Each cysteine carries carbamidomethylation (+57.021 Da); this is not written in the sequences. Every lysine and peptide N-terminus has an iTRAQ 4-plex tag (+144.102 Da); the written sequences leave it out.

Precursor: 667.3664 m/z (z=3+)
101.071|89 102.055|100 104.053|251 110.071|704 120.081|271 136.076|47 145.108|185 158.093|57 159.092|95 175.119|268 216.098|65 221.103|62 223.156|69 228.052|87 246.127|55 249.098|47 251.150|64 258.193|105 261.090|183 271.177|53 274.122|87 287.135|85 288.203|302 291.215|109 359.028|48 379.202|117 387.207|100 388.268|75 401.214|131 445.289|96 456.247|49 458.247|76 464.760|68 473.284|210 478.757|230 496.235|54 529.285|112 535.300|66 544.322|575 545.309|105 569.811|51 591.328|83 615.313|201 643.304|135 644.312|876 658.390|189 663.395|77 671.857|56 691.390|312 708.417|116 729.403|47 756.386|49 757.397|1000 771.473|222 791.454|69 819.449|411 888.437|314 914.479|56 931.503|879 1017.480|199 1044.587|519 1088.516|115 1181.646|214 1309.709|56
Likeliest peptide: ISQAFQHLCLLQEIR
Est. probability: 99%
Chemical formula: C86[13C]3H146N25[15N]O24S
Calculated monoisotopic mass: 1999.0795 Da
Precursor error: -1.1 ppm
Intensity explained: 62%
Bond coverage: 12 of 14
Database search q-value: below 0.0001
Taxon: Mus musculus
Order not fixed by the main ion series: S2-Q3, Q12-E13
Peak identities:
931.503  y7+
110.071  imm(H)
544.322  b4+
1044.587  y8+
819.449  b6+
691.390  b5+
288.203  y2+
120.081  imm(F)
175.119  y1+
478.757  b7++
771.473  y6+
1181.646  y9+
473.284  b3+
615.313  b9++
658.390  y5+
145.108  whole tag
258.193  b1+
545.309  y4+
387.207  internal-LCL
102.055  imm(E)
445.289  a3+
101.071  imm(Q)
274.122  internal-LC
287.135  internal-SQA
591.328  y9++
663.395  a5+
791.454  a6+
223.156  internal-HL-CO
535.300  b8++
216.098  internal-SQ
251.150  internal-HL
158.093  y1-NH3+
914.479  y7-NH3+
1309.709  y10+
671.857  b10++
246.127  internal-LC-CO
271.177  y2-NH3+

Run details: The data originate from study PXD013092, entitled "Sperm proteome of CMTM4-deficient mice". Organism: Mus musculus. Peptides were produced with trypsin as the protease. Mass spectrometer: Q Exactive.